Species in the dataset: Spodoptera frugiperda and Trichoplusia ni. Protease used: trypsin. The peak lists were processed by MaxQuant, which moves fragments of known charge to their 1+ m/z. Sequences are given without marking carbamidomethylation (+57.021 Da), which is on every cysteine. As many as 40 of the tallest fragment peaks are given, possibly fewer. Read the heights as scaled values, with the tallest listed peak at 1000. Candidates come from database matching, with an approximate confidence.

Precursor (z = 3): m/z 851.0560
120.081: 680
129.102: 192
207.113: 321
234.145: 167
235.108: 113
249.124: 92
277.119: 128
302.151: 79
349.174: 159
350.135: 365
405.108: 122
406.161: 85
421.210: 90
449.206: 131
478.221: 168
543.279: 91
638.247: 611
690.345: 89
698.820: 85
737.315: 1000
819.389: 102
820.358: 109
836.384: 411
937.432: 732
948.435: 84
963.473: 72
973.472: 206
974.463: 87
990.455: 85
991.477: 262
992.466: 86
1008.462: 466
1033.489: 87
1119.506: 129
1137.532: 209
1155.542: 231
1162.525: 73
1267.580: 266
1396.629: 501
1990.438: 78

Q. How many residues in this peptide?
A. The peptide has 22 residues.

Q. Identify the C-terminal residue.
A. Lysine, K.

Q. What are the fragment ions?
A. 234.145 y2 +SK; 349.174 y3 +D; 478.221 y4 +E; 638.247 y5 +C; 737.315 y6 +V; 836.384 y7 +V; 937.432 y8 +T; 1008.462 y9 +A; 1155.542 y10 +F; 235.108 b2 +SF; 350.135 b3 +D; 449.206 b4 +V; 991.477 b9; 1267.580 b11 +FE; 1396.629 b12 +E; 698.820 b12^2+; 129.102 y1-18; 990.455 y9-18; 1137.532 y10-18; 973.472 b9-18; 207.113 a2; 421.210 a4; 249.124 TF internal; 277.119 FE internal; 405.108 CED internal; 406.161 FEE internal; 120.081 imm. F

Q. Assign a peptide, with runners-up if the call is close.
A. SFDVKPDTTFEEFATVVCEDSK
How sure: almost certain

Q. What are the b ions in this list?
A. b2, b3, b4, b9, b11 and b12.